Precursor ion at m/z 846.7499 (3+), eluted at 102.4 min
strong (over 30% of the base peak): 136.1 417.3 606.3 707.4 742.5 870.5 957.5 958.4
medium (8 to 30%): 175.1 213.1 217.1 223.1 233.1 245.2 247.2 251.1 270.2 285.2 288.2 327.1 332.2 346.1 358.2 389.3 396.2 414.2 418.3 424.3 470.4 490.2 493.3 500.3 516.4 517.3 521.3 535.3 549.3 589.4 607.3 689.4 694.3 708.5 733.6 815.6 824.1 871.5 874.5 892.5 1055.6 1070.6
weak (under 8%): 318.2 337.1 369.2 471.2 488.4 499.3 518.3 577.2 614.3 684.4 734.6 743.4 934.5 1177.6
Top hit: YSVGQPFLYPDNSLSYTGNFLR - 0.99
Precursor error: +2.0 ppm | Matched intensity: 64% | Backbone bonds with an ion: 13 of 21 | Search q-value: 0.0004 | Observed mass: 2537.228 Da | Order taken from the database: Y1-S2, V3-Q5, P6-L8, D11-S13, N19-F20
Annotated peaks:
| m/z | ion |
|---|---|
| 175.1 | y1 |
| 288.2 | y2 |
| 549.3 | y4 |
| 606.3 | y5 |
| 707.4 | y6 |
| 870.5 | y7 |
| 957.5 | y8 |
| 1070.6 | y9 |
| 694.3 | y12^2+ |
| 742.5 | y13^2+ |
| 824.1 | y14^2+ |
| 251.1 | b2 |
| 535.3 | b5 |
| 892.5 | b8 |
| 1055.6 | b9 |
| 270.2 | y2-H2O |
| 417.3 | y3-H2O |
| 689.4 | y6-H2O |
| 233.1 | b2-H2O |
| 332.2 | b3-H2O |
| 517.3 | b5-H2O |
| 614.3 | b6-H2O |
| 874.5 | b8-H2O |
| 223.1 | a2 |
| 136.1 | immonium Y |
| 607.3 | y5 isotope |
| 708.5 | y6 isotope |
| 871.5 | y7 isotope |
| 958.4 | y8 isotope |

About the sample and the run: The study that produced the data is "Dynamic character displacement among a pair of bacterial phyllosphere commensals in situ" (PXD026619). Species listed for the study: Rhizobium sp. Leaf68 and Sphingomonas sp. Leaf257. The protease here was trypsin. Spectra from Orbitrap Fusion, fragmentation method HCD. Fragment masses are of low resolution, good to about 0.5 m/z.